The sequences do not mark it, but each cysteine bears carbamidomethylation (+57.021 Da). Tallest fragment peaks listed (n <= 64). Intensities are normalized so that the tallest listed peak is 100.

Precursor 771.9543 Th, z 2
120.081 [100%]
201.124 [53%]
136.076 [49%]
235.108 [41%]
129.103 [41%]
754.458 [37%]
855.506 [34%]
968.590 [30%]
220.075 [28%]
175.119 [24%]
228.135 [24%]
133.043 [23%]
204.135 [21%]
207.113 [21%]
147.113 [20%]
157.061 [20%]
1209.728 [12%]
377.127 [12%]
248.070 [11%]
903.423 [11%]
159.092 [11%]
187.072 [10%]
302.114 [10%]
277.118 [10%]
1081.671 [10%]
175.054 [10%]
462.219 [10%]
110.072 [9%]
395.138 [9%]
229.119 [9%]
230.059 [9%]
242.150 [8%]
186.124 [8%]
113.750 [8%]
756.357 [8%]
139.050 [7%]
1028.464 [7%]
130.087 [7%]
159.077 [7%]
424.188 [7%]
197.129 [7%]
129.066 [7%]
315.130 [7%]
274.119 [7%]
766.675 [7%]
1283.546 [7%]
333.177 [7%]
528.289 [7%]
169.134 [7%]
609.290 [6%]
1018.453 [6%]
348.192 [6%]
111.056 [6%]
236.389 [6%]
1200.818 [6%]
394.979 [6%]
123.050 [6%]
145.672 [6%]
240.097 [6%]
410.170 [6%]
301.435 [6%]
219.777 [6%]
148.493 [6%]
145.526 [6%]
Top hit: YAVQLLTPANLLAR
Estimated probability: 99%
Modified residues: none | Chemical formula: C71H119N19O19 | Calculated mass: 1541.8930 Da | Precursor error: +0.7 ppm | Matched intensity: 27% | Bond coverage: 7 of 13 | Neutral mass: 1541.894 Da | Order taken from the database: Y1-A2, P8-A13
Explained peaks: immonium Y = 136.076, y1 = 175.119, a2 = 207.113, b2 = 235.108, y7 = 754.458, y8 = 855.506, y9 = 968.590, y10 = 1081.671, y11 = 1209.728

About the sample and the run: Proteins were digested with trypsin. Spectra were acquired on Q Exactive.